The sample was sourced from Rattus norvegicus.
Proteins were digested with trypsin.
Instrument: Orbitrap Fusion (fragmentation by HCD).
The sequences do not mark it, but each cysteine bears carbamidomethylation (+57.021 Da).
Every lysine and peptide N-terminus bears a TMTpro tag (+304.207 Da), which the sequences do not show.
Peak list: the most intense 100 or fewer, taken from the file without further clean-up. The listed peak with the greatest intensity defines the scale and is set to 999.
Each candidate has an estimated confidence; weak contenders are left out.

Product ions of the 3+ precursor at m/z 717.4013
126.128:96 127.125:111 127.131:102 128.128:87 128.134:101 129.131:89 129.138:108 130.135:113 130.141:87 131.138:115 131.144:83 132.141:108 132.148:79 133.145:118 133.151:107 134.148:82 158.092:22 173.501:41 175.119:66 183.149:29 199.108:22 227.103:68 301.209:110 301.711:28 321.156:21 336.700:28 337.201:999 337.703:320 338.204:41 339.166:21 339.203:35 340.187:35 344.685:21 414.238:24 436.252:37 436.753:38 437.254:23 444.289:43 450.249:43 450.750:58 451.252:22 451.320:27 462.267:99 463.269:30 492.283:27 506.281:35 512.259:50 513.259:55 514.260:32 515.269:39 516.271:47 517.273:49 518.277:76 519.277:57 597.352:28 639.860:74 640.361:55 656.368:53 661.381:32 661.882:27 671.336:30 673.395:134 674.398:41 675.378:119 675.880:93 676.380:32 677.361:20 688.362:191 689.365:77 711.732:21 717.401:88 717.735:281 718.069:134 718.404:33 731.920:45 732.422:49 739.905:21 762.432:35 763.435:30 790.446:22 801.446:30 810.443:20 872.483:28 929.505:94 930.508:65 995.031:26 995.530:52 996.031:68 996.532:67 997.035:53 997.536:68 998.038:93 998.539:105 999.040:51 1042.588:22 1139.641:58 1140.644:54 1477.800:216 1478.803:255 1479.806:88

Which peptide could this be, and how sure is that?
RPDPGPSPLGAIPELSSR
Confidence: 0.99
Alternatives: none found

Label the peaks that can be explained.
[(337.20, "b3++"), (337.70, "b3++ iso1"), (1478.80, "y15 iso1"), (1477.80, "y15"), (688.36, "y6"), (673.40, "b3"), (675.38, "b11++"), (133.15, "tag reporter"), (131.14, "tag reporter"), (130.14, "tag reporter"), (127.13, "tag reporter"), (129.14, "tag reporter"), (132.14, "tag reporter"), (133.15, "tag reporter"), (127.13, "tag reporter"), (128.13, "tag reporter"), (462.27, "y4"), (126.13, "tag reporter"), (929.51, "y9"), (675.88, "b11++ iso1"), (129.13, "tag reporter"), (1479.81, "y15 iso2"), (717.40, "parent+++"), (128.13, "tag reporter"), (130.14, "tag reporter"), (131.14, "tag reporter"), (134.15, "tag reporter"), (132.15, "tag reporter"), (689.37, "y6 iso1"), (639.86, "b10++"), (227.10, "internal PE"), (175.12, "y1"), (930.51, "y9 iso1"), (1139.64, "y11"), (640.36, "b10++ iso1"), (1140.64, "y11 iso1"), (656.37, "b3-NH3"), (732.42, "b12++ iso1"), (731.92, "b12++"), (338.20, "b3++ iso2"), (674.40, "b3 iso1"), (339.20, "internal PLGA"), (340.19, "internal IPE"), (506.28, "b7++"), (676.38, "b11++ iso2"), (801.45, "y7"), (463.27, "y4 iso1"), (671.34, "y6-NH3"), (872.48, "y8"), (414.24, "b5++"), (1042.59, "y10"), (199.11, "internal PE-CO"), (158.09, "y1-NH3"), (339.17, "internal PGPS"), (344.69, "y6++"), (711.73, "parent-NH3+++"), (810.44, "b5-NH3")]

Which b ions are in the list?
b3, b5, b7, b10, b11 and b12.

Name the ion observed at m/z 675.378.
Ion: b11++. m/z: 675.378. Corresponds to the first 11 residues (RPDPGPSPLGA), charge 2+.